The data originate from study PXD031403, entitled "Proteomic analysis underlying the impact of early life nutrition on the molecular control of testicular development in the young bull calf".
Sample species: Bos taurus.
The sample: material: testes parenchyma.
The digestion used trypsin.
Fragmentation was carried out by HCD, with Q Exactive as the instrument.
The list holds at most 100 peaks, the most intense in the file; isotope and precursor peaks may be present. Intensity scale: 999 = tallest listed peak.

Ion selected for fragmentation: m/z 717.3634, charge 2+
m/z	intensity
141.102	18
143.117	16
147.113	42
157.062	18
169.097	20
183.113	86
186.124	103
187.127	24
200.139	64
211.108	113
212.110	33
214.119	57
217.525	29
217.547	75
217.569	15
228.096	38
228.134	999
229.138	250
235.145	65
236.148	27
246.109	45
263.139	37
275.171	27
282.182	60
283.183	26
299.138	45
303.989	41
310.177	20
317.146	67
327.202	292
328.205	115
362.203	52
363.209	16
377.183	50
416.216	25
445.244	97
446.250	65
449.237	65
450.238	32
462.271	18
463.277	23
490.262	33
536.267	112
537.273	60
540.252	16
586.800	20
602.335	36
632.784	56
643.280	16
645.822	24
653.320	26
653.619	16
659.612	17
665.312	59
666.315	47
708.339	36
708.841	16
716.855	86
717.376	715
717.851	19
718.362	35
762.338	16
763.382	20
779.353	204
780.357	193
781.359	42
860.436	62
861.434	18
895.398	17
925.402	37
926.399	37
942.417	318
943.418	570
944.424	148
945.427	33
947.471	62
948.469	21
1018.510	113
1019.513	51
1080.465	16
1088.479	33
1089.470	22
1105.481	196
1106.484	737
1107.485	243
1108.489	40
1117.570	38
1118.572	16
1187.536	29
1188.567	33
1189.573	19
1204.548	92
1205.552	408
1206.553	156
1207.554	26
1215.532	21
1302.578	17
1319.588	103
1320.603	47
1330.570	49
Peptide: SSAAVASPDATTDLK
Certainty: high, 90%
Mods: none
Monoisotopic mass: 1432.7046 Da
Precursor error: +5.4 ppm
Matched intensity: 8%
Backbone bonds with an ion: 7 of 14
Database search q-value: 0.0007
Source protein: AT-rich interaction domain 1B (ARID1B, A0A3Q1MXM3)
Position in protein: 1915-1929
Taxon: Bos taurus
Neutral mass: 1432.712 Da
Order not shown by the fragments: S1-A3, D9-L14
Assigned peaks: 147.113 [y1], 157.062 [b2-H2O], 228.096 [b3-H2O], 246.109 [b3], 299.138 [b4-H2O], 317.146 [b4], 416.216 [b5], 653.320 [b8-H2O], 763.382 [y7], 860.436 [y8], 861.434 [y8+i], 947.471 [y9], 948.469 [y9+i], 1018.510 [y10], 1019.513 [y10+i], 1117.570 [y11], 1118.572 [y11+i]
Probably mixed in: INVYYNESSSQK (2+, m/z 716.34): 228.134 [b2], 275.171 [y2], 327.202 [b3], 362.203 [y3], 449.237 [y4], 536.267 [y5], 665.312 [y6], 779.353 [y7], 942.417 [y8], 1105.481 [y9], 1204.548 [y10]